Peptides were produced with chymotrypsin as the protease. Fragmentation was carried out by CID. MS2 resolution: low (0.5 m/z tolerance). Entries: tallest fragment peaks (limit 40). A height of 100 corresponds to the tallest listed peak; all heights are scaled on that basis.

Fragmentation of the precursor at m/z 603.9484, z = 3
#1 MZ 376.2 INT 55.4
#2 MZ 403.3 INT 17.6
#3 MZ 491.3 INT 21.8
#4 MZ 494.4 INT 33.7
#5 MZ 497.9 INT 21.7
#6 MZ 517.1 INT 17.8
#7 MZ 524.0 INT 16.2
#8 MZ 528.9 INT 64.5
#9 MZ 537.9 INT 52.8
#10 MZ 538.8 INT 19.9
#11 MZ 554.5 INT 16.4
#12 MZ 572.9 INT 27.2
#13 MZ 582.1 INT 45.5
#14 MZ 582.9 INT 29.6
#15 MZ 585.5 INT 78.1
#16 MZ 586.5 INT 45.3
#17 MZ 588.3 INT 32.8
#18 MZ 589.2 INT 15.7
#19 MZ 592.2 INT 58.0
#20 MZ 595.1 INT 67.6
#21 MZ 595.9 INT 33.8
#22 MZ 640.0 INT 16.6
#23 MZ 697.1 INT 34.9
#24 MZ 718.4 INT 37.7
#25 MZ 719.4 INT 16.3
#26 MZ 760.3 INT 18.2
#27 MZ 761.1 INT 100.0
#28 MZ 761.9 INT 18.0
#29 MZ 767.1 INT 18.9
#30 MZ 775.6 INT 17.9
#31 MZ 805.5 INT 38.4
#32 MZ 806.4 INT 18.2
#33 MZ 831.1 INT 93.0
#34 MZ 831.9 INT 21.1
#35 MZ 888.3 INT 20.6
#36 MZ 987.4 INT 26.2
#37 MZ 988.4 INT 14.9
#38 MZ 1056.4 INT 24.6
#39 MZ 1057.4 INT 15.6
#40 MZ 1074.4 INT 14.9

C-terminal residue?
Residue: leucine or isoleucine (L/I).

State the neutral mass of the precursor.
1808.823 Da [(m/z − 1.00728) × 3].

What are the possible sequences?
EC[Carbamidomethyl]GANDMKVSLGKC[Carbamidomethyl]QL, 99%

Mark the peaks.
718.4 (y6) | 805.5 (y7) | 517.1 (y9^2+) | 582.1 (y10^2+) | 640.0 (y11^2+) | 697.1 (y12^2+) | 761.1 (y14^2+) | 760.3 (b7-H2O) | 888.3 (b8-H2O) | 987.4 (b9-H2O) | 494.4 (b9-H2O^2+) | 1074.4 (b10-H2O) | 537.9 (b10-H2O^2+) | 767.1 (b14-H2O^2+) | 831.1 (b15-H2O^2+) | 719.4 (y6 13C) | 806.4 (y7 13C) | 988.4 (b9-H2O 13C)

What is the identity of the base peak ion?
m/z 761.1 is y14^2+: the last 14 residues (GANDMKVSLGKCQL), charge 2+.